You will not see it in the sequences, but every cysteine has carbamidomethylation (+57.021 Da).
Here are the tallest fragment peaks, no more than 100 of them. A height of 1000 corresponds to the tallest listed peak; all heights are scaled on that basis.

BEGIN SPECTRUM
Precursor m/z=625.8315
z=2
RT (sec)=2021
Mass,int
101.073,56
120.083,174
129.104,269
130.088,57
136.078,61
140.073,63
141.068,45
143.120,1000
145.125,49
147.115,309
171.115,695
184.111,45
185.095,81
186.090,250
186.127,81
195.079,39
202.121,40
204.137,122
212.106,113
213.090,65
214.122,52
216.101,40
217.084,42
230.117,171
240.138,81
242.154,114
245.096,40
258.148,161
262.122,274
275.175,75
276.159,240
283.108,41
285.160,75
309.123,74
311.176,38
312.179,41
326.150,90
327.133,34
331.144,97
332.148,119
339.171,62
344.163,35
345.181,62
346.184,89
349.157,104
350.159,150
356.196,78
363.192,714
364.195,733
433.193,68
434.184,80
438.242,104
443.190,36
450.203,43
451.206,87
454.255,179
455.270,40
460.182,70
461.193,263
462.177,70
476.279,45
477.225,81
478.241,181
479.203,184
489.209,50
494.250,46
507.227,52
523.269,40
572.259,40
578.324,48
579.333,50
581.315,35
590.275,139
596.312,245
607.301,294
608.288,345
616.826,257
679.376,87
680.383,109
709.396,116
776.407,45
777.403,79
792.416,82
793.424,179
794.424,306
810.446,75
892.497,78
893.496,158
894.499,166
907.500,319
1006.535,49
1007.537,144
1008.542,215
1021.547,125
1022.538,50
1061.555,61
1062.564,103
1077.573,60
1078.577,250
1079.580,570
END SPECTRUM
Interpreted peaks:
- a1, 101.073
- y1-H2O, 129.104
- y1-NH3, 130.088
- imm. Y, 136.078
- y1, 147.115
- y2-H2O, 186.127
- a2, 202.121
- y2, 204.137
- b2-H2O, 212.106
- b2-NH3, 213.090
- b2, 230.117
- y3-NH3, 258.148
- y3, 275.175
- b3-H2O, 326.150
- b3-NH3, 327.133
- b3, 344.163
- y4, 438.242
- y9 2+, 454.255
- y6, 596.312
- precursor-H2O 2+, 616.826
- y7, 709.396
- y8-NH3, 793.424
- y8, 810.446
- y9, 907.500
- y10, 1021.547
Sequence: QTNPTLGTYAGK
Posterior probability: 0.99
Other candidates: n/a
Formula: C54H87N15O19 | Error: +14.5 ppm | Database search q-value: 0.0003 | Organism: Brochothrix thermosphacta

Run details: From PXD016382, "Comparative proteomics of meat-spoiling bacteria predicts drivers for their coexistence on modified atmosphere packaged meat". Recorded for this sample: material: bacterial cells; medium: meat simulation medium; time: exponential growth phase. Protease for the digest: trypsin. Run on Q Exactive HF-X, fragmented with HCD.